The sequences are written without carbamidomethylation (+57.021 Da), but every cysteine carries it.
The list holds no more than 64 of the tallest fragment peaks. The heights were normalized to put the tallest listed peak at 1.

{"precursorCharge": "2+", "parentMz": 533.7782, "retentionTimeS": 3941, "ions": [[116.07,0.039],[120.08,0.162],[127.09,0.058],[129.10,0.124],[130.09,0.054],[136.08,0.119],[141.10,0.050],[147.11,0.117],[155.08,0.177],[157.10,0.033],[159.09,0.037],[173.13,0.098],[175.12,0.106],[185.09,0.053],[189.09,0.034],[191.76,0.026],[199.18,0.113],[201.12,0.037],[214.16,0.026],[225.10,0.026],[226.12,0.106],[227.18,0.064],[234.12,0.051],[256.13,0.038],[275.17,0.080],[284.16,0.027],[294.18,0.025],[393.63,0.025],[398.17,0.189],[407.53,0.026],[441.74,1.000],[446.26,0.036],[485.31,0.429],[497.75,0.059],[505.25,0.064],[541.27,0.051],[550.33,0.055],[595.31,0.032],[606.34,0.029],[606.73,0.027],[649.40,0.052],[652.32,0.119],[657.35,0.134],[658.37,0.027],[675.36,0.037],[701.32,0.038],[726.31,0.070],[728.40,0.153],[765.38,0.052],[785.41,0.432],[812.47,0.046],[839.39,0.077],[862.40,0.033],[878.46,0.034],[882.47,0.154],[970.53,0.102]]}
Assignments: {"y1 +K": 147.11, "y3 +GA": 275.17, "y5 +PL": 485.31, "y7 +GD": 657.35, "y8 +A": 728.40, "y9 +G": 785.41, "y10 +P": 882.47, "y10(2+)": 441.74, "b2 +[Acetyl]-AA": 185.09, "y1-H2O": 129.10, "y1-NH3": 130.09, "y2-NH3": 201.12, "a2": 157.10, "internal PG-CO": 127.09, "internal PG": 155.08, "internal APG": 226.12, "internal PGAGD": 398.17}
Hits:
#1 [Acetyl]-AAPGAGDPLGAK	99%
Chemical formula: C46H75N13O16; Calculated monoisotopic mass: 1065.5455 Da; Mass error: -3.4 ppm; Explained intensity: 61%; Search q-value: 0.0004; Protein match: Cytochrome c oxidase assembly factor 3 (LOC100761465, G3HLY8); Protein positions: 2-13; Precursor neutral mass: 1065.542 Da; Order not shown by the fragments: A1-A2, G6-D7, P8-L9, G10-A11

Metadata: This one is from Cricetulus griseus. Recorded for this sample: strain: CHO-K1 (monoclonal antibody producing); material: cells; medium: SFM-II; treatment: temperature shift to 31 °C. Cleaved with trypsin. How were the spectra acquired? On Orbitrap Eclipse, using HCD.